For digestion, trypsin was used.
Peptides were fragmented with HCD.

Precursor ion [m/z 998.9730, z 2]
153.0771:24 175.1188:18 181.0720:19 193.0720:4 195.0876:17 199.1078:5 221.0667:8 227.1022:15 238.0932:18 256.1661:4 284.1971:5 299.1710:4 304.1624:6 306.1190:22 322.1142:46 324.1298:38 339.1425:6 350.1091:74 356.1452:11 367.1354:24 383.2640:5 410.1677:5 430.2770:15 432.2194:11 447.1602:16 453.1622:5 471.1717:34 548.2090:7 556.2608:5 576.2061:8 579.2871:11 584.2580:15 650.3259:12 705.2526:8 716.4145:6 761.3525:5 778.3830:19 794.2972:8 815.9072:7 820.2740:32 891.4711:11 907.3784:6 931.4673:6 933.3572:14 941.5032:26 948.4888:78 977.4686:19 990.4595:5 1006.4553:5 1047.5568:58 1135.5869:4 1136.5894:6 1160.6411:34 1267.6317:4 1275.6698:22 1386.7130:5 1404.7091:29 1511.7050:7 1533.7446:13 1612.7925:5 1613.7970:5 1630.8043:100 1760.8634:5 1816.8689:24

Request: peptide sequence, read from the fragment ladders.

With m/z 998.9730 and charge 2+, the precursor has a neutral mass of 1995.931 Da.

From a start of water plus a proton (19.018), the y ions read from the C-terminal end:
y1 175.1188: +156.1010 = R
y2 304.1624: +129.0436 = E
y3 432.2194: +128.0570 = Q
y4 579.2871: +147.0677 = F
y5 650.3259: +71.0388 = A
y6 778.3830: +128.0571 = Q
y7 891.4711: +113.0881 = L/I
y8 948.4888: +57.0177 = G
y9 1047.5568: +99.0680 = V
y10 1160.6411: +113.0843 = L/I
y11 1275.6698: +115.0287 = D
y12 1404.7091: +129.0393 = E
y13 1533.7446: +129.0355 = E
y14 1630.8043: +97.0597 = P
y 1816.8689: +186.0646 = a gap that may be W, or A + D, or E + G (this step gives no order)
Spacing between the final y ion and MH+: 180.07 = H with the terminal +43.01

b series read N-terminus first; origin at a proton (1.007):
b1 181.0720: +180.0647 = H with the terminal +43.01
b2 238.0932: +57.0212 = G
b3 367.1354: +129.0422 = E

Match = (+43.01)-HGEPEEDIVGLQAFQER, mass (calc.) = 1995.929 Da. Caveat: nothing in these steps tells L from I.

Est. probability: 99%
Fragment annotation: 153.0771 -> a1, 175.1188 -> y1, 181.0720 -> b1, 199.1078 -> EP-28 internal, 227.1022 -> EP internal, 238.0932 -> b2, 299.1710 -> GLQ internal, 304.1624 -> y2, 339.1425 -> a3, 356.1452 -> EPE internal, 367.1354 -> b3, 383.2640 -> IVGL internal, 432.2194 -> y3, 471.1717 -> PEED internal, 579.2871 -> y4, 584.2580 -> PEEDI internal, 650.3259 -> y5, 761.3525 -> y6-17, 778.3830 -> y6, 815.9072 -> y14^2, 891.4711 -> y7, 931.4673 -> y8-17, 948.4888 -> y8, 990.4595 -> parent-17^2, 1047.5568 -> y9, 1160.6411 -> y10, 1275.6698 -> y11, 1404.7091 -> y12, 1533.7446 -> y13, 1612.7925 -> y14-18, 1613.7970 -> y14-18+i, 1630.8043 -> y14, 1816.8689 -> y16